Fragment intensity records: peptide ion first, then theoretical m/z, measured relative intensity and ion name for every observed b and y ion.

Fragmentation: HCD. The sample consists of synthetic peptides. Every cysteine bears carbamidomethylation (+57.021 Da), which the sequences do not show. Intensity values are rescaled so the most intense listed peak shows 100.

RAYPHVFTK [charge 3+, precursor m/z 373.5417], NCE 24
147.113 21 y1
228.146 4 b2
244.634 3 b4²⁺
247.652 2 y4²⁺
248.160 17 y2
313.164 100 b5²⁺
362.698 56 b6²⁺
364.708 7 y6²⁺
391.209 54 b3
395.229 28 y3
436.232 28 b7²⁺
486.756 14 b8²⁺
488.262 29 b4
494.297 46 y4
625.320 27 b5
631.356 13 y5
724.389 6 b6
728.409 3 y6
891.472 2 y7

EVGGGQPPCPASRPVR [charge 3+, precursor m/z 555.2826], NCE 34
175.119 7 y1
229.118 3 b2
371.240 3 y3
391.735 5 y7²⁺
471.751 4 y8²⁺
520.277 23 y9²⁺
568.803 100 y10²⁺
632.833 1 y11²⁺
661.343 5 y12²⁺
689.854 7 y13²⁺
718.365 57 y14²⁺
782.463 3 y7
1039.547 1 y9

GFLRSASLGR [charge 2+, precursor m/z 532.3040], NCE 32
175.119 60 y1
205.097 40 b2
232.140 11 y2
318.181 11 b3
345.224 8 y3
360.195 2 b7²⁺
373.717 9 y7²⁺
430.259 15 y8²⁺
432.257 22 y4
445.248 2 b9²⁺
474.282 23 b4
503.294 28 y5
503.793 6 y9²⁺
561.314 6 b5
590.326 100 y6
632.352 10 b6
719.383 29 b7
746.427 1 y7
832.468 36 b8
889.489 45 b9

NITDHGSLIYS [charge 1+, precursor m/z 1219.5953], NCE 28
228.134 4 b2
444.209 3 b4
581.268 32 b5
638.289 22 b6
725.321 37 b7
776.394 21 y7
838.405 65 b8
891.421 6 y8
951.489 100 b9
992.468 12 y9
1114.553 48 b10

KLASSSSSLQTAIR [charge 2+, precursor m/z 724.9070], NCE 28
175.119 22 y1
242.186 20 b2
288.203 6 y2
313.223 18 b3
400.255 7 b4
460.288 10 y4
487.287 11 b5
574.320 7 b6
588.346 11 y5
604.318 9 y12²⁺
660.859 16 y13²⁺
661.352 11 b7
701.430 11 y6
788.462 18 y7
861.468 5 b9
875.495 37 y8
962.527 47 y9
1049.559 46 y10
1136.591 56 y11
1207.628 100 y12
1320.712 31 y13

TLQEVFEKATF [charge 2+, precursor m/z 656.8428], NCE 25
166.086 52 y1
215.139 58 b2
267.134 52 y2
338.171 3 y3
343.198 34 b3
421.226 4 y7²⁺
466.266 28 y4
472.240 44 b4
488.261 7 b8²⁺
523.779 13 b9²⁺
549.777 67 y9²⁺
571.309 30 b5
574.303 31 b10²⁺
595.309 33 y5
606.319 5 y10²⁺
718.377 8 b6
742.377 100 y6
841.445 55 y7
847.420 14 b7
970.488 73 y8
975.515 10 b8
1046.552 52 b9
1098.547 53 y9
1147.599 38 b10

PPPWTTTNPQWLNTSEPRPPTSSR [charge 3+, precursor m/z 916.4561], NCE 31
175.119 14 y1
195.113 22 b2
449.249 51 y8²⁺
478.245 6 b4
579.293 2 b5
607.810 6 y11²⁺
644.336 29 y6
664.831 8 y12²⁺
721.373 12 y13²⁺
814.413 12 y14²⁺
878.442 31 y15²⁺
895.431 10 b8
897.490 24 y8
926.969 100 y16²⁺
983.990 27 y17²⁺
1034.514 22 y18²⁺
1085.038 39 y19²⁺
1113.565 8 y10
1120.542 4 b10
1135.562 69 y20²⁺
1228.601 29 y21²⁺
1277.128 88 y22²⁺
1325.654 8 y23²⁺

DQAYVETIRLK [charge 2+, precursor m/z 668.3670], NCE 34
147.113 7 y1
244.093 100 b2
260.197 4 y2
315.130 70 b3
416.298 7 y3
429.774 3 y7²⁺
478.193 8 b4
511.306 4 y8²⁺
529.382 6 y4
546.824 4 y9²⁺
577.262 1 b5
610.854 2 y10²⁺
630.430 20 y5
759.472 42 y6
858.541 45 y7
1021.604 30 y8
1076.537 2 b9
1092.641 24 y9

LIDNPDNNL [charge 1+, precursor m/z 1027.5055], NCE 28
227.175 6 b2
246.145 1 y2
342.202 4 b3
360.188 4 y3
456.245 15 b4
553.298 3 b5
572.267 100 y5
668.325 18 b6
686.310 13 y6
782.368 10 b7
801.337 2 y7
896.411 15 b8
914.421 2 y8

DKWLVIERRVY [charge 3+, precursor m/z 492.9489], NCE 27
244.129 6 b2
297.180 2 y4²⁺
430.208 3 b3
467.777 5 y7²⁺
524.319 29 y8²⁺
617.359 100 y9²⁺

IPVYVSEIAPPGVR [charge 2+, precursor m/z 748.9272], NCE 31
175.119 28 y1
211.144 39 b2
274.187 51 y2
310.213 24 b3
473.276 24 b4
525.314 71 y5
572.344 12 b5
596.352 39 y6
692.385 21 y13²⁺
709.436 36 y7
788.419 15 b7
838.478 18 y8
901.503 9 b8
925.510 100 y9
972.540 7 b9
1024.579 44 y10
1187.642 59 y11
1286.710 24 y12
1383.763 9 y13

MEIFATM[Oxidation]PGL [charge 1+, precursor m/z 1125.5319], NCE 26
261.090 8 b2
286.176 64 y3
374.174 17 b3
433.212 71 y4
534.259 19 y5
592.280 22 b5
605.296 21 y6
693.328 46 b6
752.365 19 y7
840.363 100 b7
865.449 5 y8
994.437 10 b9

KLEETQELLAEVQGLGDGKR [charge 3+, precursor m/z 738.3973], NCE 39
175.119 76 y1
360.235 100 y3
371.229 5 b3
429.714 8 b7²⁺
475.262 14 y4
486.256 5 b8²⁺
500.271 5 b4
532.284 35 y5
601.319 8 b5
645.368 8 y6
702.389 49 y7
729.378 11 b6
830.448 22 y8
858.420 38 b7
929.516 14 y9
971.504 30 b8
1058.559 8 y10
1084.589 11 b9
1129.596 11 y11
1155.626 5 b10
1242.680 3 y12

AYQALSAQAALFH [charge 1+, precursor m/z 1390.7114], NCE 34
156.077 87 y1
235.108 16 b2
303.145 71 y2
363.166 93 b3
416.229 26 y3
434.203 100 b4
487.266 32 y4
547.287 39 b5
558.303 30 y5
634.320 25 b6
686.362 10 y6
705.357 18 b7
757.399 14 y7
833.415 14 b8
844.431 18 y8
904.452 29 b9
975.489 16 b10
1028.552 4 y10
1088.573 3 b11
1156.611 2 y11
1235.642 1 b12